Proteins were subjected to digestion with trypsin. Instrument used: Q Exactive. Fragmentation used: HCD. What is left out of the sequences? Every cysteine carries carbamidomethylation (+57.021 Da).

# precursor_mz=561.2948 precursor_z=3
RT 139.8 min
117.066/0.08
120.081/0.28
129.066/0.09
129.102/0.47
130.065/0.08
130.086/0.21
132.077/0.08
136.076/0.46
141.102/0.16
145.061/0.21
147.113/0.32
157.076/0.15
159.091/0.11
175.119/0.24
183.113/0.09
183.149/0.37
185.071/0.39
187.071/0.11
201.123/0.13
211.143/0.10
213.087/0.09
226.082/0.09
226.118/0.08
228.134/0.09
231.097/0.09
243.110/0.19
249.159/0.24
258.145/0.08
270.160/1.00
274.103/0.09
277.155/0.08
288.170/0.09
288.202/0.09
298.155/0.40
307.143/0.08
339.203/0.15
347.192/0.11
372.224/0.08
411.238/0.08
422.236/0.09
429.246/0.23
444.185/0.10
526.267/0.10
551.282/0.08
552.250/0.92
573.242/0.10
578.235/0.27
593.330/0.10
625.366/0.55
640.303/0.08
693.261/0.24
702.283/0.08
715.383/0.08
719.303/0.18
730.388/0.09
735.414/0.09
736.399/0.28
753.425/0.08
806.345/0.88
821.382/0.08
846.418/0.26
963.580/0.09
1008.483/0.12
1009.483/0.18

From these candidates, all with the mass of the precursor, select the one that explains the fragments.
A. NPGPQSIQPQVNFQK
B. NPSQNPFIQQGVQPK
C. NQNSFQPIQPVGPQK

Chosen: C (NQNSFQPIQPVGPQK). For the b and y ions, the match counts are 2 for A, 2 for B and 7 for C.

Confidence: very strong
Ions assigned:
- F immonium, 120.081
- y1-18, 129.102
- y1-17, 130.086
- y1, 147.113
- b2-17, 226.082
- b2, 243.110
- y2-17, 258.145
- QPI internal, 339.203
- y3, 372.224
- y4-18, 411.238
- y4, 429.246
- b4, 444.185
- b5-18, 573.242
- y6, 625.366
- b6-17, 702.283
- y7-17, 736.399
- y7, 753.425
Another precursor seems to contribute: SGEEDGVDYHFVAEK (3+), giving b2 145.061, b3 274.103, y3 347.192, y5 593.330, y6 730.388, y8 1008.483